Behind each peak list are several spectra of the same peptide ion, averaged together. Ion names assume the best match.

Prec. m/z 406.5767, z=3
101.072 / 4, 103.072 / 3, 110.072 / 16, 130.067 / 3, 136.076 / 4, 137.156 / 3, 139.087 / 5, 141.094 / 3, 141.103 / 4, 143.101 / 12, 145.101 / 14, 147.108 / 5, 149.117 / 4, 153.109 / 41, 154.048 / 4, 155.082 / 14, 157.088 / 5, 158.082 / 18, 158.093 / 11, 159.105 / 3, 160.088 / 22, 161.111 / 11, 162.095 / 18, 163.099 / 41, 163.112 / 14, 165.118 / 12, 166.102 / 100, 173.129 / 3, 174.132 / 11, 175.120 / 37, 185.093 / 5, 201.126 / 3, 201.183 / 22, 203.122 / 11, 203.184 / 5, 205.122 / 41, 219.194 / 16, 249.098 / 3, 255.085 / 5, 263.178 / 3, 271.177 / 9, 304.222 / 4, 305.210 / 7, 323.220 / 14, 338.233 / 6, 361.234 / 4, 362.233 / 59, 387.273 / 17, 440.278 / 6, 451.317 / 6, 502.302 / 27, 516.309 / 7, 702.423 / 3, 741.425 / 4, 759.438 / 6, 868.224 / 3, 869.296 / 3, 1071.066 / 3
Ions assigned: 158.09 is y1-NH3, 175.12 is y1, 271.18 is y2-NH3, 305.21 is intact tag, 362.23 is b1, 387.27 is y3, 502.30 is y4, 516.31 is b3, 702.42 is y6, 741.43 is y7-H2O, 759.44 is y7
Possible peptides:
  [+304.2054]-GPGSLDVLR (99%)
Mods: an iTRAQ 8-plex tag on the N-terminus
Molecular formula: C46[13C]7H92N15[15N]O16
Calculated monoisotopic mass: 1216.7082 Da
Backbone bonds with an ion: 6 of 8
Species: Escherichia coli
Order taken from the database: S4-L5, V7-L8

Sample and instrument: organism=Escherichia coli. The experiment used HCD for fragmentation.